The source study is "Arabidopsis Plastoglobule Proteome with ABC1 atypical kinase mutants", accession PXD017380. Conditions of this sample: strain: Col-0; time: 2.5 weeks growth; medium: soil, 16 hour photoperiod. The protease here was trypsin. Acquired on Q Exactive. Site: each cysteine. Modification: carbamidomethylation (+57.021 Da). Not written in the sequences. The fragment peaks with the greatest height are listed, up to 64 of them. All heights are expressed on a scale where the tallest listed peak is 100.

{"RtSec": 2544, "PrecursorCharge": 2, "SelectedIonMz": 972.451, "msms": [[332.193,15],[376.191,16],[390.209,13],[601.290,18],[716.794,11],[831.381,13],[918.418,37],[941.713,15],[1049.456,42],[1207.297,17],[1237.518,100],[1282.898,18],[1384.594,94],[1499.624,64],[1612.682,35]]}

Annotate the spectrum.
y5: 601.290
y7: 831.381
y8: 918.418
y9: 1049.456
y11: 1237.518
y12: 1384.594
y13: 1499.624
y14: 1612.682
b3: 332.193

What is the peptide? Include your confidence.
1) LAFLDFGMMSETPEEAR [almost certain, 99%]

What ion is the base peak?
The ion at m/z 1237.518 is y11, corresponding to the last 11 residues (GMMSETPEEAR), charge 1+.

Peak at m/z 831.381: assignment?
The peak at m/z 831.381 belongs to y7, i.e. the last 7 residues (ETPEEAR), charge 1+.

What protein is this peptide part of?
Protein ACTIVITY OF BC1 COMPLEX KINASE 3, chloroplastic (ABC1K3, Q9MA15), residues 393 to 409; number of other genes with the same peptide: 1.

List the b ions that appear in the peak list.
b3.